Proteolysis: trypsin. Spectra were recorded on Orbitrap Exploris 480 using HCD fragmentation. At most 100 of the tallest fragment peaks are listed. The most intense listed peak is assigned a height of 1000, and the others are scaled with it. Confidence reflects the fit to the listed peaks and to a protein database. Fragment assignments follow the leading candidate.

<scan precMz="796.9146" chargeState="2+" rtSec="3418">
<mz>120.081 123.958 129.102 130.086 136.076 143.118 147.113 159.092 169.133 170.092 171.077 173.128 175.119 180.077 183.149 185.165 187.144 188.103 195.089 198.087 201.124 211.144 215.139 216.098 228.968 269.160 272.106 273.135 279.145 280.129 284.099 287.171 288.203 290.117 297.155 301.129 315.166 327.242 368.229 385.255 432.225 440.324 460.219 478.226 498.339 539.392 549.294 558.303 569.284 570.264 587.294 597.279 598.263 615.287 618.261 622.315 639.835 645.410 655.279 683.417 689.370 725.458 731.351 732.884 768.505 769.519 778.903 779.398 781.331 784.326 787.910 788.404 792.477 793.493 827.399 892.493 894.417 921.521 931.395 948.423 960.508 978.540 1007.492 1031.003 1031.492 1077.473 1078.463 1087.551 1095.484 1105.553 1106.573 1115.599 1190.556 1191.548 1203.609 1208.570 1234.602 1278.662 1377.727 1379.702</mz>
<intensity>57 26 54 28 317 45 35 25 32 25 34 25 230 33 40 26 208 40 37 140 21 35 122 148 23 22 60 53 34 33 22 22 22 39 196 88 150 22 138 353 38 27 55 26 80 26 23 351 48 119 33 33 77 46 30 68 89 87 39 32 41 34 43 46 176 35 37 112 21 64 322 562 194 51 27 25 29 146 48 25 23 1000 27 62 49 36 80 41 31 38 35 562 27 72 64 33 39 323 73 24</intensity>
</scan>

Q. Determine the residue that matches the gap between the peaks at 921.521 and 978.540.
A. A residue mass of 57.021, that of glycine (G), matches the observed gap of 57.019.

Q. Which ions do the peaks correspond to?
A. {"175.119": "y1", "288.203": "y2", "385.255": "y3", "498.339": "y4", "645.410": "y5", "792.477": "y6", "921.521": "y7", "978.540": "y8", "1115.599": "y9", "558.303": "y9++", "1278.662": "y10", "639.835": "y10++", "1377.727": "y11", "689.370": "y11++", "732.884": "y12++", "216.098": "b2", "315.166": "b3", "478.226": "b4", "615.287": "b5", "948.423": "b8", "1095.484": "b9", "1208.570": "b10", "368.229": "y3-NH3", "549.294": "y9-H2O++", "198.087": "b2-H2O", "297.155": "b3-H2O", "460.219": "b4-H2O", "597.279": "b5-H2O", "598.263": "b5-NH3", "655.279": "b6-NH3", "784.326": "b7-NH3", "931.395": "b8-NH3", "1077.473": "b9-H2O", "1078.463": "b9-NH3", "1190.556": "b10-H2O", "1191.548": "b10-NH3", "188.103": "a2", "287.171": "a3", "587.294": "a5", "787.910": "precursor-H2O++", "788.404": "precursor-NH3++", "183.149": "int(IP-CO)", "195.089": "int(HG)", "211.144": "int(IP)", "273.135": "int(YH-CO)", "301.129": "int(YH)", "120.081": "immonium F", "136.076": "immonium Y"}

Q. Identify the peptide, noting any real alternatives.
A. QSVYHGEFFIPLR
How sure: 0.99

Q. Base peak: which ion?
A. Ion: y8. m/z: 978.540. Corresponds to the last 8 residues (GEFFIPLR), charge 1+.

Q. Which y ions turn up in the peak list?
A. y1, y2, y3, y4, y5, y6, y7, y8, y9, y10, y11 and y12.